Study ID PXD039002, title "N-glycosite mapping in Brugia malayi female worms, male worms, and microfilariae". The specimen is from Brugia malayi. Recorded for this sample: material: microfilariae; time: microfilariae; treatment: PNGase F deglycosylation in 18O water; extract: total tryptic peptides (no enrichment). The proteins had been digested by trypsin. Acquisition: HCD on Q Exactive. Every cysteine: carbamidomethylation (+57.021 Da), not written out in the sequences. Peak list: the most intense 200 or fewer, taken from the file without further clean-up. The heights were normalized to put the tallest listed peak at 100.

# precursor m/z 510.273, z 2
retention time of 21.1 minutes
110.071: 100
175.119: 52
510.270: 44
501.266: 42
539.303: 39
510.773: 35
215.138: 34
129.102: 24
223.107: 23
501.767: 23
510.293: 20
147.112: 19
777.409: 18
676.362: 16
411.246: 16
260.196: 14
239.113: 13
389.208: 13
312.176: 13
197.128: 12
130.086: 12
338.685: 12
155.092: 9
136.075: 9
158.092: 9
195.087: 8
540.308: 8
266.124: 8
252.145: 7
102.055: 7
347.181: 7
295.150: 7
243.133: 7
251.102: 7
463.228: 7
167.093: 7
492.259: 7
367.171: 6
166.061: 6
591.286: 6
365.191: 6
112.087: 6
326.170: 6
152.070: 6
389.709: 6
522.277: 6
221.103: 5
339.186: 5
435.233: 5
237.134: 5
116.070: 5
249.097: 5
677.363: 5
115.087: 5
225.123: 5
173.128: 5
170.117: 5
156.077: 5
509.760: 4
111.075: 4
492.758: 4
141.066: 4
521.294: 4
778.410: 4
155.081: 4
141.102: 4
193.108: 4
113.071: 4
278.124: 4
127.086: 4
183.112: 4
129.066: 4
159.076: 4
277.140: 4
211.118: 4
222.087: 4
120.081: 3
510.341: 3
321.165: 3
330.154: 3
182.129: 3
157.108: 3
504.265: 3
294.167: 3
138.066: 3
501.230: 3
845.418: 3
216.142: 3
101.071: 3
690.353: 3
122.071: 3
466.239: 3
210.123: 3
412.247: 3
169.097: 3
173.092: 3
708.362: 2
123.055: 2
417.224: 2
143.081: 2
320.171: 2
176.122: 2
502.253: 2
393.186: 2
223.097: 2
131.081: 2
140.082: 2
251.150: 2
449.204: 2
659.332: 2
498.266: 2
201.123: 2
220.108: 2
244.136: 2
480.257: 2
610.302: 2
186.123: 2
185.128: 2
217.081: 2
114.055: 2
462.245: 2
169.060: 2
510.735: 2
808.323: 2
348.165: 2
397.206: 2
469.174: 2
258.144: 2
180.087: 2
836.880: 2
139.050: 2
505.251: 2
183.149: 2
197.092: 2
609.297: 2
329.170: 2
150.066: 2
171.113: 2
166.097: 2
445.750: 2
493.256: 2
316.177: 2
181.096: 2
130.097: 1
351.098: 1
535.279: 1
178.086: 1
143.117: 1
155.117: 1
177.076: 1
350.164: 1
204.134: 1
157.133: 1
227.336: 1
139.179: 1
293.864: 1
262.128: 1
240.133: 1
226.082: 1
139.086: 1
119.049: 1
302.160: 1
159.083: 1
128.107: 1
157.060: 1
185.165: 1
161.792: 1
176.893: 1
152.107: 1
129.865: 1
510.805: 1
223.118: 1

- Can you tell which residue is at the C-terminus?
  The residue is arginine (R).

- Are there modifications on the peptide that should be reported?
  No.

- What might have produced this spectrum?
  ELTHQVHR (very strong, 99%)

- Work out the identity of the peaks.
  110.07 imm H
175.12 y1
510.27 p^2
501.27 p-H2O^2
539.30 y4
215.14 a2
501.77 p-H2O^2+i
777.41 y6
676.36 y5
411.25 y3
239.11 int(TH)
389.21 y6^2
312.18 y2
338.69 y5^2
158.09 y1-NH3
540.31 y4+i
266.12 int(HQ)
102.06 a1
295.15 y2-NH3
243.13 b2
463.23 b4-H2O
367.17 int(THQ)
591.29 b5-H2O
365.19 int(HQV)
112.09 imm R-NH3
326.17 b3-H2O
389.71 y6^2+i
522.28 y4-NH3
221.10 int(TH-H2O)
339.19 y5^2+i
237.13 int(VH)
677.36 y5+i
225.12 b2-H2O
111.08 imm H+i
521.29 y4-H2O
778.41 y6+i
211.12 int(TH-CO)
157.11 y1-H2O
294.17 y2-H2O
845.42 b7
216.14 a2+i
101.07 imm Q
690.35 b6-H2O
466.24 int(THQV)
412.25 y3+i
708.36 b6
176.12 y1+i
502.25 int(HQVH)
659.33 y5-NH3
244.14 b2+i
480.26 int(LTHQ)
609.30 b5
445.75 y7^2

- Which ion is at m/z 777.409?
  The peak at m/z 777.409 is assigned to y6, which represents the last 6 residues (THQVHR), charge 1+.

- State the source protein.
  Vinculin (Q17162), residues 180 to 187 (shared; other genes: 1).

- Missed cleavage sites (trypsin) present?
  Zero missed sites.